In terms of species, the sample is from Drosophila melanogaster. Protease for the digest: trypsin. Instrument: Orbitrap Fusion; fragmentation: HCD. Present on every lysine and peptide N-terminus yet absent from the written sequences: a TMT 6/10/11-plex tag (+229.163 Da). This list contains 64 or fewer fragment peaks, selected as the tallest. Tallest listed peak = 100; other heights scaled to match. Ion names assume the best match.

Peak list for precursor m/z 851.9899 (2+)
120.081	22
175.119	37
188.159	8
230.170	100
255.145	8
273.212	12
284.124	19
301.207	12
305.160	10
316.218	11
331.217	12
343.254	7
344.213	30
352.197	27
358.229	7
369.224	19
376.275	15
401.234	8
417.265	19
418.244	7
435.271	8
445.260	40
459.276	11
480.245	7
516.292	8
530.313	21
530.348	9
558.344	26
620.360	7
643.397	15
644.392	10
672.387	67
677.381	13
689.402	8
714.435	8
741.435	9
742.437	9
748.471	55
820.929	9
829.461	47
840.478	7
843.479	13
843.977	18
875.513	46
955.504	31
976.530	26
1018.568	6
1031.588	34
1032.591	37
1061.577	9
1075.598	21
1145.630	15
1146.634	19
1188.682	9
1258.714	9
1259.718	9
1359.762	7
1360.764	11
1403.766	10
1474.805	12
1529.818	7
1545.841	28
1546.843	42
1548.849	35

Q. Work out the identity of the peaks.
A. 175.119 y1; 435.271 y3; 748.471 y6; 1031.588 y9; 516.292 y9 2+; 1145.630 y10; 1258.714 y11; 1359.762 y12; 344.213 b1; 445.260 b2; 558.344 b3; 672.387 b4; 840.478 b6; 955.504 b7; 305.160 y2-NH3; 418.244 y3-NH3; 316.218 a1; 417.265 a2; 530.348 a3; 644.392 a4; 843.479 prec-NH3 2+; 284.124 internal-PAD; 120.081 Imm-F; 230.170 cleaved tag; 843.977 prec-NH3 2+ M+1; 1032.591 y9 M+1; 1146.634 y10 M+1; 1259.718 y11 M+1; 1360.764 y12 M+1

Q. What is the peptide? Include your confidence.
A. NTLNPADITVLFR (secure, 99%)
Probably mixed in: AGTAIADFVIFPPR (2+), giving 358.229 b2; 369.224 y3; 459.276 b3; 530.313 b4; 643.397 b5; 714.435 b6; 829.461 b7; 875.513 y7; 976.530 b8; 1061.577 y9; 1075.598 b9; 1188.682 b10; 1403.766 y13